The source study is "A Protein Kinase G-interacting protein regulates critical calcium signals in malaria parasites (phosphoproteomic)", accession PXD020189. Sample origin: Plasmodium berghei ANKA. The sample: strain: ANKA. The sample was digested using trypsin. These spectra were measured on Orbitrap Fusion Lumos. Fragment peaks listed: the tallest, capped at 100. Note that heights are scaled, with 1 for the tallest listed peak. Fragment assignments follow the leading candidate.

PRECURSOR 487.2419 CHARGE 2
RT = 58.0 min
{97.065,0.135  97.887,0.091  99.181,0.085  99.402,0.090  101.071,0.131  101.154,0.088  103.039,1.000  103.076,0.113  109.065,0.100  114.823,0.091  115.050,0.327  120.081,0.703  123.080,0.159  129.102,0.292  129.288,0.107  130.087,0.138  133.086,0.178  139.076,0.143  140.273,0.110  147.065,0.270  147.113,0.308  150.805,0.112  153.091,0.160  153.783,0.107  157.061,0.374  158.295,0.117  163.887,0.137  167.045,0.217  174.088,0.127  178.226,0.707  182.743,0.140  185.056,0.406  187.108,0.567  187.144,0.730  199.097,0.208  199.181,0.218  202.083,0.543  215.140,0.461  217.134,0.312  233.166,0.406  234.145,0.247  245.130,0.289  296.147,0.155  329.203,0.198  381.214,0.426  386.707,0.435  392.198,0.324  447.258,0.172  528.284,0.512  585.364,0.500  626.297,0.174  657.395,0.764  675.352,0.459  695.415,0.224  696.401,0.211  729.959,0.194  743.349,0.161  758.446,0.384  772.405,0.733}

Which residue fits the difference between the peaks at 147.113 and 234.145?
The gap equals 87.032 and corresponds to serine (S), which has a residue mass of 87.032.

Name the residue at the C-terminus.
Lysine, K.

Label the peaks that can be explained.
ion	m/z
imm F	120.081
y1-H2O	129.102
y1-NH3	130.087
y1	147.113
a2	174.088
b2-NH3	185.056
b2	202.083
y2	234.145
y3	381.214
y6^2+	386.707
int(PFF)	392.198
y4	528.284
int(PFFFS)	626.297
y5	675.352
y6	772.405

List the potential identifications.
1. SNPFFFSK - 99%

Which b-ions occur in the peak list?
b2.

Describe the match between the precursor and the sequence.
The calculated value is m/z 487.2425, and the resulting error is -1.3 ppm.

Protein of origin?
DNA repair protein RAD50, putative (PBANKA_0104600, A0A509AG48), residues 1208 to 1215.

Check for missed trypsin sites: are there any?
None.